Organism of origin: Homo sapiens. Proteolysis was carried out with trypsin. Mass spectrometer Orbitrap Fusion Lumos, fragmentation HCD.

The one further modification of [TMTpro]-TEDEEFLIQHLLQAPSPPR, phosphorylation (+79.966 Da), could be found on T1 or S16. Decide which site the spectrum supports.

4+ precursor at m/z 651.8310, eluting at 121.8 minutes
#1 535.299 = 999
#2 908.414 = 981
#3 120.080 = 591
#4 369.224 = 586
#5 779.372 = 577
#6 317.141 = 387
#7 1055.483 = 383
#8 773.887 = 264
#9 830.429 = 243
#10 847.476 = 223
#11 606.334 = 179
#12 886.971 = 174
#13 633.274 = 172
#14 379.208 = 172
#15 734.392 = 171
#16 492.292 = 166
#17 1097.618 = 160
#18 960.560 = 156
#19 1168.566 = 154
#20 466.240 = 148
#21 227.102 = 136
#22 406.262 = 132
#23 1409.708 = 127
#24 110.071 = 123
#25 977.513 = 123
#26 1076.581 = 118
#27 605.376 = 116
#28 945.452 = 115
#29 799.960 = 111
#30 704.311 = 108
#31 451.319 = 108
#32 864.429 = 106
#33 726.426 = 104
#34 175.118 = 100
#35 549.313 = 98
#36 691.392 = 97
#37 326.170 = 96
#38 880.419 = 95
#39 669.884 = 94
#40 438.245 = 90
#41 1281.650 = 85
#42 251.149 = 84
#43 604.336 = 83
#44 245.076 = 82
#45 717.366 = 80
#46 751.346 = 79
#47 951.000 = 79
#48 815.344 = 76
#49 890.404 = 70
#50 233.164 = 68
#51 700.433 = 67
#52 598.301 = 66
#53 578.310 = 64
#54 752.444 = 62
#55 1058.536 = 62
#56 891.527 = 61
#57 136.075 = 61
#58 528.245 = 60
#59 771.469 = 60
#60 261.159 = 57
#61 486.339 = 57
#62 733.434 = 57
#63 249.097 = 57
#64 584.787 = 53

[TMTpro]-TEDEEFLIQHLLQAPS[Phospho]PPR, modified at S16. Putting the modification on S16 matches y5++ at 317.141, b4 at 779.372 and b5 at 908.414; putting it on T1 does not.

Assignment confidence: confident
Marked peaks:
- 110.071: H immonium
- 120.080: F immonium
- 175.118: y1
- 233.164: internal FL-CO
- 245.076: internal ED
- 251.149: internal HL
- 261.159: internal FL
- 317.141: y5++
- 369.224: y3
- 379.208: internal IQH
- 406.262: b1
- 438.245: y4-H3PO4
- 492.292: internal LIQH
- 535.299: b2
- 549.313: y10-H3PO4++
- 598.301: y10++
- 606.334: y6-H3PO4
- 633.274: y5
- 669.884: y12-H3PO4++
- 704.311: y6
- 726.426: y13-H3PO4++
- 734.392: y7-H3PO4
- 773.887: b10++
- 779.372: b4
- 799.960: y14-H3PO4++
- 815.344: y7-NH3
- 830.429: b11++
- 847.476: y8-H3PO4
- 880.419: a5
- 886.971: b12++
- 890.404: b5-H2O
- 908.414: b5
- 945.452: y8
- 951.000: b13++
- 960.560: y9-H3PO4
- 977.513: b14-H2O++
- 1055.483: b6
- 1058.536: y9
- 1097.618: y10-H3PO4
- 1168.566: b7
- 1281.650: b8
- 1409.708: b9